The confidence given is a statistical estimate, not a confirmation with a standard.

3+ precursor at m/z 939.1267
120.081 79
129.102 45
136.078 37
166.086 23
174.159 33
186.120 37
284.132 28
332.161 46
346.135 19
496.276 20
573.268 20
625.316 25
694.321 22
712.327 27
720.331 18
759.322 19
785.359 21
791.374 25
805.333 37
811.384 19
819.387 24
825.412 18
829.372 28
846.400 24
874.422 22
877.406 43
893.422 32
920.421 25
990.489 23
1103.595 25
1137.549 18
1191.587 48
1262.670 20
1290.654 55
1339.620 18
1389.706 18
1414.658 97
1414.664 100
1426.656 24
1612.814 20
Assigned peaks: 166.09: y1 +F, 877.41: y8, 990.49: y9 +L, 1137.55: y10 +F, 1339.62: y12 +SD, 1426.66: y13 +S, 1191.59: b11, 1290.65: b12 +V, 1389.71: b13 +V, 120.08: imm F, 136.08: imm Y
Potential peptides: {"LKDVVGYTEDAVVSSDFLGDTHSTIF": 0.90}
Modifications: none; Chemical formula: C126H191N29O44; Error: -0.6 ppm; Share of listed intensity explained: 30%; Bond coverage: 8 of 25; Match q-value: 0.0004; Termini: one end was not made by the enzyme; Order taken from the database: L1-A11, S15-D16, G19-I25

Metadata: The digesting enzyme was trypsin.